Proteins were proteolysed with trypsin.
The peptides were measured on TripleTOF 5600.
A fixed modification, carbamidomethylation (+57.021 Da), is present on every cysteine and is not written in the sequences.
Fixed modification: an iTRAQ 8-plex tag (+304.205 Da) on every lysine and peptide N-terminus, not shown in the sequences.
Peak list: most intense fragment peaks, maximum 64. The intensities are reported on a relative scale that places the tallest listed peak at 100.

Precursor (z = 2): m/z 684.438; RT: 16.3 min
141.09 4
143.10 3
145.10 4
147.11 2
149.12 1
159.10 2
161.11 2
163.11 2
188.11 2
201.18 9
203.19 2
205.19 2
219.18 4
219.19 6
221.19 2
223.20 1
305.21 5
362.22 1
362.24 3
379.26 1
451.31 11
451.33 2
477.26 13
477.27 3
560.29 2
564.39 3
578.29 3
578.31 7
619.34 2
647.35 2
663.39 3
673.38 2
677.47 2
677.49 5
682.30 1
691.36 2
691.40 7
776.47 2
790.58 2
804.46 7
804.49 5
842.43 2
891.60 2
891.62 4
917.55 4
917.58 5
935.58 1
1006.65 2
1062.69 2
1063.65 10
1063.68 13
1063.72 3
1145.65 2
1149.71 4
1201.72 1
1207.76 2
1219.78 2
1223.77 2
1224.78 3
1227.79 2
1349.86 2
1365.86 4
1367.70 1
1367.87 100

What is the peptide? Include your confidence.
#1 GDTILIK, probability 99%

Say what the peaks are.
451.31 is y1 | 677.49 is y3 | 790.58 is y4 | 891.62 is y5 | 1006.65 is y6 | 362.24 is b1 | 477.26 is b2 | 578.31 is b3 | 691.40 is b4 | 804.49 is b5 | 917.55 is b6 | 560.29 is b3-H2O | 673.38 is b4-H2O | 1367.87 is p

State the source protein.
dolichol kinase (Ahy_B03g066409, A0A445A3Z4), residues 264 to 270 (shared; other genes: 6).

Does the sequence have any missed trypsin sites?
It has none.

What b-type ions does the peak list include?
b1, b2, b3, b4, b5 and b6.